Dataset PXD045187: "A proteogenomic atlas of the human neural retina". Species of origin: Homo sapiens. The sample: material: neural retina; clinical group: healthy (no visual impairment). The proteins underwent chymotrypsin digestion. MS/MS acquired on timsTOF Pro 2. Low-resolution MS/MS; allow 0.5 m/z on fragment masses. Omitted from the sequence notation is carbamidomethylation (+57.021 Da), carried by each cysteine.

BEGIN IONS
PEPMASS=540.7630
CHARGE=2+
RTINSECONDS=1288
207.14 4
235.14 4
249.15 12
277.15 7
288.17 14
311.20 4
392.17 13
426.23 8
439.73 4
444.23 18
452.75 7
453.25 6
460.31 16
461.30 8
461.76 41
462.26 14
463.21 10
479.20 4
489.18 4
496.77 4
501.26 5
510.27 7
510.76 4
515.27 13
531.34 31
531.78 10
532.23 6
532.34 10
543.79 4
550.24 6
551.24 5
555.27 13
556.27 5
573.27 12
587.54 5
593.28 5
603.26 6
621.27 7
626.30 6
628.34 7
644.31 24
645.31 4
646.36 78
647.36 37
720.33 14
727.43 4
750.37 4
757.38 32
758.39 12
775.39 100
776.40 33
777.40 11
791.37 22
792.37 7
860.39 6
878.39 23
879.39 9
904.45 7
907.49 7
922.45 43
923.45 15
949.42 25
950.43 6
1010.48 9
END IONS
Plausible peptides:
- ASFEDAKEAL, 99%
Modified residues: none
Molecular formula: C47H73N11O18
Monoisotopic mass: 1079.5135 Da
Precursor error: -1.9 ppm
Explained intensity: 58%
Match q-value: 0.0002
Protein: Nucleolin (NCL, P19338)
Species: Homo sapiens
Fragment assignments: 288.17 (b3-H2O) | 460.31 (y4) | 461.76 (y8^2+) | 531.34 (y5) | 531.78 (prec-H2O^2+) | 550.24 (b5) | 593.28 (a6) | 603.26 (b6-H2O) | 621.27 (b6) | 628.34 (y6-H2O) | 646.36 (y6) | 647.36 (y6 M+1) | 775.39 (y7) | 776.40 (y7 M+1) | 860.39 (b8-H2O) | 878.39 (b8) | 879.39 (b8 M+1) | 904.45 (y8-H2O) | 922.45 (y8) | 923.45 (y8 M+1) | 949.42 (b9) | 950.43 (b9 M+1)